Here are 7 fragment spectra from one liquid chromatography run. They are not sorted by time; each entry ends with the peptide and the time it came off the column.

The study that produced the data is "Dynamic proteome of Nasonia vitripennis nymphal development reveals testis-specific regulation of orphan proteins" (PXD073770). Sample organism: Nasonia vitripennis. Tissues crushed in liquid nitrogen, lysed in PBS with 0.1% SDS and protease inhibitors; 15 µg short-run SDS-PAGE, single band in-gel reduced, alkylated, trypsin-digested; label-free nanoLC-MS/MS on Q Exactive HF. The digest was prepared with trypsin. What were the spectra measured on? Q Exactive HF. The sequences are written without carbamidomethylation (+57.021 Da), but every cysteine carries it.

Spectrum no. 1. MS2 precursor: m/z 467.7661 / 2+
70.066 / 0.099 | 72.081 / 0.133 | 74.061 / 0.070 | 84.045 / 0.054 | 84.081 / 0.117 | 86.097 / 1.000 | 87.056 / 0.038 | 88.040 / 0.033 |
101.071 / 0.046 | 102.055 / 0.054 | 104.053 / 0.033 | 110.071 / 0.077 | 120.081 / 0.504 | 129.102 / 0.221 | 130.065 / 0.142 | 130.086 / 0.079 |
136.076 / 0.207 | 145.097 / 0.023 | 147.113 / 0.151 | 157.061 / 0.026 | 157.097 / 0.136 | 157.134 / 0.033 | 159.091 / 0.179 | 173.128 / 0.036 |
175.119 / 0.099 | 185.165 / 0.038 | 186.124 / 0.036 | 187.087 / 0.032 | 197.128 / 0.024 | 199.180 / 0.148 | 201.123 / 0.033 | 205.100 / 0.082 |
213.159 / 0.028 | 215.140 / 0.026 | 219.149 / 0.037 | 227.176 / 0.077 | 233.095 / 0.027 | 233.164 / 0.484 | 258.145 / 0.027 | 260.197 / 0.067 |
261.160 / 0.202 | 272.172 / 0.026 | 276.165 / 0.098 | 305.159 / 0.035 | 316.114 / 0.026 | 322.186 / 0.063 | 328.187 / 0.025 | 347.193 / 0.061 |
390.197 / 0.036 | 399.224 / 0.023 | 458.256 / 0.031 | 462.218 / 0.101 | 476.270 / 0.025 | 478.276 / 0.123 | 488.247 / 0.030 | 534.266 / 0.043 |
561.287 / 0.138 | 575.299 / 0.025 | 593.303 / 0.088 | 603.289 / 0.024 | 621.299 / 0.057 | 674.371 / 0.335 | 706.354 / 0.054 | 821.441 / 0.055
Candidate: LFLVDAEK
Probability correct: 99%
Other possibilities: none in contention
Peak identities: 86.097 = Imm-L/I, 120.081 = Imm-F, 233.164 = a2, 674.371 = y6, 129.102 = y1-H2O, 261.160 = b2, 147.113 = y1, 561.287 = y5, 72.081 = Imm-V, 84.081 = Imm-K-NH3, 462.218 = y4, 130.086 = y1-NH3, 347.193 = y3, 821.441 = y7, 84.045 = Imm-E-H2O, 102.055 = Imm-E, 185.165 = int LV-CO, 88.040 = Imm-D, 213.159 = int LV, 258.145 = y2-H2O, 316.114 = int DAE, 328.187 = int LVD, 399.224 = int LVDA
Further peaks fit a co-eluting peptide: FRTESWDGVFR (3+), giving 175.119 = y1, 322.186 = y2, 478.276 = y4, 534.266 = b4, 593.303 = y5, 621.299 = b5
Elution time: 56.9 minutes

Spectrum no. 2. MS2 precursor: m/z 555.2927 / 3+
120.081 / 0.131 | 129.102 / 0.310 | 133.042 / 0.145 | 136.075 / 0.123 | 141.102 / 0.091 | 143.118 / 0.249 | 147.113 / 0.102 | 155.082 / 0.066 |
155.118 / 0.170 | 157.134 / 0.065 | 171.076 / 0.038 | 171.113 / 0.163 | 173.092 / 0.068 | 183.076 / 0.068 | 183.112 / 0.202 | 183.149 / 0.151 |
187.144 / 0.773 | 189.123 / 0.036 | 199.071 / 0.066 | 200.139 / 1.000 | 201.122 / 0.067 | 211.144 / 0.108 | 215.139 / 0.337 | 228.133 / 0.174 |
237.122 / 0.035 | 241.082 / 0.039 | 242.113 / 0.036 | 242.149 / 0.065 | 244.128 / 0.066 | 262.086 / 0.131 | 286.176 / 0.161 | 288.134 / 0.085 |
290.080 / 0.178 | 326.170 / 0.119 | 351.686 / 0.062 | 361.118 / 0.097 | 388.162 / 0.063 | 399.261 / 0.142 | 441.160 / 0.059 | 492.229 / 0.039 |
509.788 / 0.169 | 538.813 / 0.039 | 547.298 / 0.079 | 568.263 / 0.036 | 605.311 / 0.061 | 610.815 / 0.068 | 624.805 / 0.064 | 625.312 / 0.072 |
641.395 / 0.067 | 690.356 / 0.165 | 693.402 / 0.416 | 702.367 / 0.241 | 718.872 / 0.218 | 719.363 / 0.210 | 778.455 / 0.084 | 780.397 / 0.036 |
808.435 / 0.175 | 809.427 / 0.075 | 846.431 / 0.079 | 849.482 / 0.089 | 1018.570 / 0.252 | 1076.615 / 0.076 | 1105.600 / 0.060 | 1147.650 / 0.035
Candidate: NICEAGGIAHKNPLGI
Probability correct: 99%
Other possibilities: none in contention
Peak identities: 200.139 = a2, 718.872 = y14^2, 228.133 = b2, 171.113 = y2-H2O, 133.042 = Imm-C(cam), 399.261 = y4, 361.118 = int CEA, 849.482 = y8, 778.455 = y7, 1076.615 = y11, 641.395 = y6, 242.149 = int GIA, 388.162 = b3, 538.813 = y11^2, 189.123 = y2, 1147.650 = y12
Further peaks fit a co-eluting peptide: TLAVATSPIDPAQHLK (3+), giving 147.113 = y1, 215.139 = b2, 286.176 = b3, 693.402 = y6, 1018.570 = y9, 1105.600 = y10
Elution time: 51.4 minutes

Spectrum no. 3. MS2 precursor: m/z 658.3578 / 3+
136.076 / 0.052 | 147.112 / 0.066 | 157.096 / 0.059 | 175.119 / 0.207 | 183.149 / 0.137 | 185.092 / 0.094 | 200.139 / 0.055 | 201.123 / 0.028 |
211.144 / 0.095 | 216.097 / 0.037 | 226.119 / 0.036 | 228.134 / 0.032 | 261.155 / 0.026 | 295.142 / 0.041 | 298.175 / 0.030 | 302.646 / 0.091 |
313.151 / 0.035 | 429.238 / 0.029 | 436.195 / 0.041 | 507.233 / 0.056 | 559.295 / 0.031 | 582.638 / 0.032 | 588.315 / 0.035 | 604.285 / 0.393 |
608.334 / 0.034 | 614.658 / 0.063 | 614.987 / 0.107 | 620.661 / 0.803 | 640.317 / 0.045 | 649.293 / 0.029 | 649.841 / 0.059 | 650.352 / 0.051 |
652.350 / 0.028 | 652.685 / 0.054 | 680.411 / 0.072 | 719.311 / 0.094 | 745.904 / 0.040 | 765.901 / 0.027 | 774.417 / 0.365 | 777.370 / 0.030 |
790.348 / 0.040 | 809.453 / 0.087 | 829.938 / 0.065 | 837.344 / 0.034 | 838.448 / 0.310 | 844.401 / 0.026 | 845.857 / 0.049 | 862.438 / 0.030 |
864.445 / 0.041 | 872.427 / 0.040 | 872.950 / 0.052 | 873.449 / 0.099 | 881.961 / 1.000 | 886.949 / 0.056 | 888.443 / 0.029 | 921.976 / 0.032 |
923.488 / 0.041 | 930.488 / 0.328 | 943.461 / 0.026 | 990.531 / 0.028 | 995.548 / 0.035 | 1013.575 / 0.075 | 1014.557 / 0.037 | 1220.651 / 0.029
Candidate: LPSQGNRPQSVETYLKR
Probability correct: 99%
Other possibilities: none in contention
Peak identities: 881.961 = y15^2, 620.661 = y16^3, 774.417 = y13^2, 930.488 = y16^2, 838.448 = y14^2, 175.119 = y1, 183.149 = a2, 873.449 = y15-NH3^2, 211.144 = b2, 185.092 = int PS, 809.453 = y6, 680.411 = y5, 829.938 = y14-NH3^2, 157.096 = int PS-CO, 200.139 = y3-NH3^2, 652.685 = parent-NH3^3, 136.076 = Imm-Y, 872.950 = y15-H2O^2, 640.317 = int PSQGNR, 295.142 = int PSQ-H2O, 745.904 = y12^2, 216.097 = int SQ, 226.119 = int PQ, 995.548 = y8, 313.151 = int PSQ, 921.976 = y16-NH3^2, 298.175 = b3, 1220.651 = y10, 652.350 = parent-H2O^3, 765.901 = y13-NH3^2
Elution time: 35.2 minutes

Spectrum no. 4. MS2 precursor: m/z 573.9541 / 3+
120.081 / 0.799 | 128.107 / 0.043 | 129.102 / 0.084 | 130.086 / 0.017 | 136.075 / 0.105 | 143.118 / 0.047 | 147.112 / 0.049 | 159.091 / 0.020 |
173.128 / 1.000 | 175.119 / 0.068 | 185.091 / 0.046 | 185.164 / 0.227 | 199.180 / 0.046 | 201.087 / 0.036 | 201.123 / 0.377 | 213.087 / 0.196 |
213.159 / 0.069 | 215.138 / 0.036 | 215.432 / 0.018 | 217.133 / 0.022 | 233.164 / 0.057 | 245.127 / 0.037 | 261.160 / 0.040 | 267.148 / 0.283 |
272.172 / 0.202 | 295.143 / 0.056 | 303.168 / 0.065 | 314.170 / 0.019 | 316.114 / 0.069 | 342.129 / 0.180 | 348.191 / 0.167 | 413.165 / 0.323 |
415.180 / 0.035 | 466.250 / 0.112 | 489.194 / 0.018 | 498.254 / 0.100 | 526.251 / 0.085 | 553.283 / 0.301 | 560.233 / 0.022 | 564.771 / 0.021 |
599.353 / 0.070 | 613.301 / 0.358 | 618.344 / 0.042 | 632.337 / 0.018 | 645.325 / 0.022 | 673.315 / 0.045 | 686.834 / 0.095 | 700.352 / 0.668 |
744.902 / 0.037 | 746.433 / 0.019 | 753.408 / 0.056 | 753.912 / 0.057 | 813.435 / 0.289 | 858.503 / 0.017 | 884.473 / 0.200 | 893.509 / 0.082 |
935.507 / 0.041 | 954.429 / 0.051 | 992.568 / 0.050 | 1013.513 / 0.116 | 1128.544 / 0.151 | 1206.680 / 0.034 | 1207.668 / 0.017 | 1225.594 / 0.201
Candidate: SLFFPDEAIFSGHPR
Probability correct: 99%
Other possibilities: none in contention
Peak identities: 173.128 = a2, 120.081 = Imm-F, 700.352 = y6, 201.123 = b2, 613.301 = y11^2, 413.165 = int PDEA, 553.283 = y5, 813.435 = y7, 267.148 = int FF-CO, 272.172 = y2, 1225.594 = y11, 884.473 = y8, 213.087 = int PD, 342.129 = int PDE, 348.191 = b3, 1128.544 = y10, 1013.513 = y9, 466.250 = y4, 498.254 = y9-H2O^2, 686.834 = y12^2, 526.251 = int PDEAI, 316.114 = int DEA, 175.119 = y1, 233.164 = int LF-CO, 295.143 = int FF, 185.091 = int PD-CO, 673.315 = int PDEAIF, 261.160 = int LF, 245.127 = int FP, 201.087 = int EA, 217.133 = int FP-CO, 564.771 = y10^2, 314.170 = int EAI, 489.194 = int FPDE
Elution time: 79.5 minutes

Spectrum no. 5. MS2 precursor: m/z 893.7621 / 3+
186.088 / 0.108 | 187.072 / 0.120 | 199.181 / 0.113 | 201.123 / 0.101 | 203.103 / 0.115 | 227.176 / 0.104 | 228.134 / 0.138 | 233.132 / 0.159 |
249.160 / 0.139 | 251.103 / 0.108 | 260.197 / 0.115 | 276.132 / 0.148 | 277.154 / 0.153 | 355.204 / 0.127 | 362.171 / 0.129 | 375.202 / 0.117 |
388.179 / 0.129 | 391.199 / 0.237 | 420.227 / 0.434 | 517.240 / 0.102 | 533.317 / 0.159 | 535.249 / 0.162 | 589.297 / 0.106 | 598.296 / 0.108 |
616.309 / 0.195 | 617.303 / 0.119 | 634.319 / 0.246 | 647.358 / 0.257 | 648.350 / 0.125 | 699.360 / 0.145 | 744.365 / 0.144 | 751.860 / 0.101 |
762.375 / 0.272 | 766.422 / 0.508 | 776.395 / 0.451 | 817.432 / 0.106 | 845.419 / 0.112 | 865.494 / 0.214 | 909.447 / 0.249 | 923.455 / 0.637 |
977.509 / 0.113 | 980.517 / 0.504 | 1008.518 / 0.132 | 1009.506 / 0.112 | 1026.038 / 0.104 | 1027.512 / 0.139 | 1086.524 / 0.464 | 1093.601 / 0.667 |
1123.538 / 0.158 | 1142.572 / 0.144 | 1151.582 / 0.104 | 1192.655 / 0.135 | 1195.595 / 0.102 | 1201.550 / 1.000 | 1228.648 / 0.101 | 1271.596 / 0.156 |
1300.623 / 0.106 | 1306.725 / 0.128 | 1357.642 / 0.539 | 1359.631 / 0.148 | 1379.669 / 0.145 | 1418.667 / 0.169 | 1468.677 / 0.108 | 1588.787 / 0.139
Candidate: TTGQFVQFVDAQGVDYFENLCLK
Probability correct: 99%
Other possibilities: none in contention
Peak identities: 1201.550 = y9, 923.455 = y7, 1357.642 = y11, 980.517 = a9, 1086.524 = y8, 776.395 = y6, 420.227 = y3, 762.375 = b7, 647.358 = y5, 909.447 = b8, 634.319 = b6, 616.309 = b6-H2O, 535.249 = b5, 533.317 = y4, 1123.538 = b10, 276.132 = int QF, 1379.669 = b13, 744.365 = b7-H2O, 228.134 = int VQ, 1008.518 = b9, 362.171 = int FVD, 388.179 = b4, 187.072 = int DA, 375.202 = int QFV, 260.197 = y2, 203.103 = b2, 186.088 = int GQ, 1468.677 = y12-NH3, 1300.623 = y10, 517.240 = b5-H2O
Elution time: 86.9 minutes

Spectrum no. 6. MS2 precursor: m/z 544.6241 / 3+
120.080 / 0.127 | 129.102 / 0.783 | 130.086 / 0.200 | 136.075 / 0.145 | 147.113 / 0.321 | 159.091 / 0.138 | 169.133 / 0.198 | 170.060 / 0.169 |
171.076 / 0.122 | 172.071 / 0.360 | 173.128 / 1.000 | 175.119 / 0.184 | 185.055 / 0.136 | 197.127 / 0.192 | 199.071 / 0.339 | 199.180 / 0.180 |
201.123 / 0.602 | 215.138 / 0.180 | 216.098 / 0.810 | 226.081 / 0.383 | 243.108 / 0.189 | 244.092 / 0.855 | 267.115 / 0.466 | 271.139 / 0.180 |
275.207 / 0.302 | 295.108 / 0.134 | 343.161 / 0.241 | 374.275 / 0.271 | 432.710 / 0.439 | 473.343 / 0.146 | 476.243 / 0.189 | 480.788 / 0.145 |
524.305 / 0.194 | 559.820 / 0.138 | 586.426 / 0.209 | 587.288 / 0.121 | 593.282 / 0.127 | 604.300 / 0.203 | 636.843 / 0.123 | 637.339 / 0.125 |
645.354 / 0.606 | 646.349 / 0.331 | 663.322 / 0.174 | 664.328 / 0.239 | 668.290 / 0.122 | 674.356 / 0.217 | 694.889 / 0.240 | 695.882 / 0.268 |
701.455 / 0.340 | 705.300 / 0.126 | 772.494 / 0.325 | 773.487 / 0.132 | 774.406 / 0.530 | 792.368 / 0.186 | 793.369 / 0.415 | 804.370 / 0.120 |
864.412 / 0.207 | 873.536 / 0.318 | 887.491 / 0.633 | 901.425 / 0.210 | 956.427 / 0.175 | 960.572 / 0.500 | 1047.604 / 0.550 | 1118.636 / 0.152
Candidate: NEVGNASSTADLVVKK
Probability correct: 99%
Other possibilities: none in contention
Peak identities: 244.092 = b2, 216.098 = a2, 129.102 = y1-H2O, 645.354 = y13^2, 1047.604 = y10, 960.572 = y9, 226.081 = b2-H2O, 701.455 = y6, 772.494 = y7, 147.113 = y1, 873.536 = y8, 275.207 = y2, 374.275 = y3, 343.161 = b3, 694.889 = y14^2, 586.426 = y5, 130.086 = y1-NH3, 524.305 = y10^2, 243.108 = int GNA, 271.139 = int VGN, 1118.636 = y11, 473.343 = y4, 480.788 = y9^2, 559.820 = y11^2, 637.339 = y13-NH3^2 isotope, 636.843 = y13-NH3^2
Further peaks fit a co-eluting peptide: TVIGLQAGSNK (2+), giving 201.123 = b2, 476.243 = y5, 604.300 = y6, 774.406 = y8, 887.491 = y9
Elution time: 33.3 minutes

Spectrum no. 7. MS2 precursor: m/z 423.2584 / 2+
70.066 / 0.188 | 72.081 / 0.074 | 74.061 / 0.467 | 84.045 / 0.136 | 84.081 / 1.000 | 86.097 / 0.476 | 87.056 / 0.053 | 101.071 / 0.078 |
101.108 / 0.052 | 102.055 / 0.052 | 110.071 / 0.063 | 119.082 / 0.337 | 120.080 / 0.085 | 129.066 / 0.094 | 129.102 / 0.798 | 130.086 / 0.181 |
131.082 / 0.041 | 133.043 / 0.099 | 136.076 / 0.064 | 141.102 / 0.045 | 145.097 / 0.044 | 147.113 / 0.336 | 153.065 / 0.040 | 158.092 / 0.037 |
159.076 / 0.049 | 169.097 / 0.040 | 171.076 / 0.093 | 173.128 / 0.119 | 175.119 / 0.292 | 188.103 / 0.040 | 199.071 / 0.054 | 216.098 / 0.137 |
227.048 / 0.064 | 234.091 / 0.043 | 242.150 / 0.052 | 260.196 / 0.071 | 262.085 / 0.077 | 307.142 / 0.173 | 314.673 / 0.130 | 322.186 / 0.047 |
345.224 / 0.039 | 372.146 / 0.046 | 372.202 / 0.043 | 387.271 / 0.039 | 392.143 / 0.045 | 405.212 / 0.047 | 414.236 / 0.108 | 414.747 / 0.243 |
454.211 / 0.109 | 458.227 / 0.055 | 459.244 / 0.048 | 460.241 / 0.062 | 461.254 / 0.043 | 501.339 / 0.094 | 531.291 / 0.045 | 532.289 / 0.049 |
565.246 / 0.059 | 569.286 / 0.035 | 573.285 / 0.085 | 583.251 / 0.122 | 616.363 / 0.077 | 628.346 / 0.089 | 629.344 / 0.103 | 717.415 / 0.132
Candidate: KTDLQIK
Probability correct: 90%
Other possibilities: TNLEKIK (5%)
Different peptides fit this precursor.
Peak identities under the best match: 84.081 = Imm-K-NH3, 129.102 = y1-H2O, 86.097 = Imm-L/I, 74.061 = Imm-T, 147.113 = y1, 414.747 = parent-NH3^2, 130.086 = y1-NH3, 84.045 = Imm-Q-NH3, 717.415 = y6, 501.339 = y4, 101.071 = Imm-Q, 616.363 = y5, 260.196 = y2, 458.227 = int TDLQ, 101.108 = a1
Elution time: 16.3 minutes